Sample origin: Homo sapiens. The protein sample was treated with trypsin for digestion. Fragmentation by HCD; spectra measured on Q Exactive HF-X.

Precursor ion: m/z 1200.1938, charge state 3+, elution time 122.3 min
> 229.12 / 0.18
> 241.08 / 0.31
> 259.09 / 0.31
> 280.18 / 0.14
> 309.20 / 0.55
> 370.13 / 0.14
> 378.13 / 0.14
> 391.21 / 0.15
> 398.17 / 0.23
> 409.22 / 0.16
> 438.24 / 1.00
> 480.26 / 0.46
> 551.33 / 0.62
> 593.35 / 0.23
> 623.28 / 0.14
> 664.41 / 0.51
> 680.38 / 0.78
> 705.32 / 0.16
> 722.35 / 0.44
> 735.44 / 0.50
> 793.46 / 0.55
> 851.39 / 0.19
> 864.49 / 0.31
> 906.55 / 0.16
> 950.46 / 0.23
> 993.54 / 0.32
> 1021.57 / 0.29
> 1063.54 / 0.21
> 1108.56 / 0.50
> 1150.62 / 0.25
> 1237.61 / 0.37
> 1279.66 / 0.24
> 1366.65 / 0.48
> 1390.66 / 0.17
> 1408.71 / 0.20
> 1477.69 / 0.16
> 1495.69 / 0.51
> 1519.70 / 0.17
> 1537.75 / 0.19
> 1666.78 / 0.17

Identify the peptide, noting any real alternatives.
GPENPQVEVLS(ph)EEEGEEEEEEEDILSLAEEK(+4), probability 99%

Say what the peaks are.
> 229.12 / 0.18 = internal-VE
> 241.08 / 0.31 = internal-EE-H2O
> 259.09 / 0.31 = internal-EE
> 280.18 / 0.14 = y2
> 309.20 / 0.55 = none
> 370.13 / 0.14 = none
> 378.13 / 0.14 = none
> 391.21 / 0.15 = y3-H2O
> 398.17 / 0.23 = b4
> 409.22 / 0.16 = y3
> 438.24 / 1.00 = none
> 480.26 / 0.46 = y4
> 551.33 / 0.62 = none
> 593.35 / 0.23 = y5
> 623.28 / 0.14 = b6
> 664.41 / 0.51 = none
> 680.38 / 0.78 = y6
> 705.32 / 0.16 = b7-NH3
> 722.35 / 0.44 = b7
> 735.44 / 0.50 = none
> 793.46 / 0.55 = y7
> 851.39 / 0.19 = b8
> 864.49 / 0.31 = none
> 906.55 / 0.16 = y8
> 950.46 / 0.23 = b9
> 993.54 / 0.32 = none
> 1021.57 / 0.29 = y9
> 1063.54 / 0.21 = b10
> 1108.56 / 0.50 = none
> 1150.62 / 0.25 = y10
> 1237.61 / 0.37 = none
> 1279.66 / 0.24 = y11
> 1366.65 / 0.48 = none
> 1390.66 / 0.17 = b13-H3PO4
> 1408.71 / 0.20 = y12
> 1477.69 / 0.16 = none
> 1495.69 / 0.51 = none
> 1519.70 / 0.17 = b14-H3PO4
> 1537.75 / 0.19 = y13
> 1666.78 / 0.17 = y14